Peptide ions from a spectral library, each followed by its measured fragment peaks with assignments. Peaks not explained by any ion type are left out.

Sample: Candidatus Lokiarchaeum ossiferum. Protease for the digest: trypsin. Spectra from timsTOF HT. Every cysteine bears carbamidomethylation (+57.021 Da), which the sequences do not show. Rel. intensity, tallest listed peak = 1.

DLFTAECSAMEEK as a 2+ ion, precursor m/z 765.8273
201.121; 0.09 [a2]
229.118; 0.11 [b2]
249.125; 0.15 [int. FT]
258.147; 0.09 [y2-H2O]
302.134; 0.08 [int. TAE]
376.185; 0.46 [b3]
387.184; 0.09 [y3-H2O]
405.201; 0.11 [y3]
459.225; 0.08 [b4-H2O]
477.235; 0.31 [b4]
530.258; 0.45 [b5-H2O]
548.270; 0.20 [b5]
607.277; 0.15 [y5]
642.764; 0.09 [y11-H2O 2+]
643.266; 0.10 [y11-NH3 2+]
643.762; 0.12 [y11-NH3 2+ isotope]
651.772; 0.99 [y11 2+]
677.314; 0.27 [b6]
694.306; 0.36 [y6]
756.822; 0.33 [prec-H2O 2+]
854.340; 0.81 [y7]
965.370; 0.10 [y8-H2O]
983.378; 0.66 [y8]
1054.415; 1.00 [y9]
1155.458; 0.96 [y10]
1284.526; 0.08 [y11-H2O]
1302.530; 0.18 [y11]
Confidence in the match: very high, 99%

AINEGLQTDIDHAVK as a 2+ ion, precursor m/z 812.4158
246.178; 0.14 [y2]
299.172; 0.15 [b3]
301.116; 0.07 [int. NEG]
317.221; 0.07 [y3]
428.215; 0.13 [b4]
454.276; 0.10 [y4]
485.232; 0.12 [b5]
513.765; 0.09 [y9 2+]
570.306; 0.10 [y10 2+]
581.291; 0.18 [b6-NH3]
598.323; 0.07 [b6]
682.384; 0.13 [y6]
709.357; 0.09 [b7-NH3]
720.358; 1.00 [y13 2+]
726.386; 0.11 [b7]
797.422; 0.26 [y7]
803.408; 0.23 [prec-H2O 2+]
898.461; 0.48 [y8]
1008.512; 0.08 [y9-H2O]
1009.502; 0.15 [y9-NH3]
1026.528; 0.17 [y9]
1139.594; 0.21 [y10]
1196.635; 0.24 [y11]
Confidence in the match: very high, 99%

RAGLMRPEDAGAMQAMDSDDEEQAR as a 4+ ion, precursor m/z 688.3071
318.112; 0.08 [int. AMD]
388.166; 0.09 [int. GAMQ]
452.890; 0.13 [b13 3+]
495.581; 0.19 [b14 3+]
503.256; 0.32 [y4]
519.250; 0.21 [b15 3+]
519.589; 0.40 [b15 3+ isotope]
549.277; 0.11 [b10 2+]
577.789; 0.22 [b11 2+]
598.234; 0.31 [y10 2+]
613.311; 1.00 [b12 2+]
630.277; 0.14 [b18 3+]
632.300; 0.25 [y5]
678.831; 0.61 [b13 2+]
679.334; 0.69 [b13 2+ isotope]
742.860; 0.68 [b14 2+]
743.359; 0.83 [b14 2+ isotope]
747.331; 0.28 [y6]
778.379; 0.80 [b15 2+]
843.895; 0.13 [b16 2+]
862.358; 0.13 [y7]
901.409; 0.12 [b17 2+]
931.380; 0.12 [y8-H2O]
949.393; 0.41 [y8]
1046.406; 0.19 [y9-H2O]
1064.419; 0.89 [y9]
1178.446; 0.17 [y10-NH3]
1195.448; 0.11 [y10]
1266.491; 0.18 [y11]
Confidence in the match: very high, 99%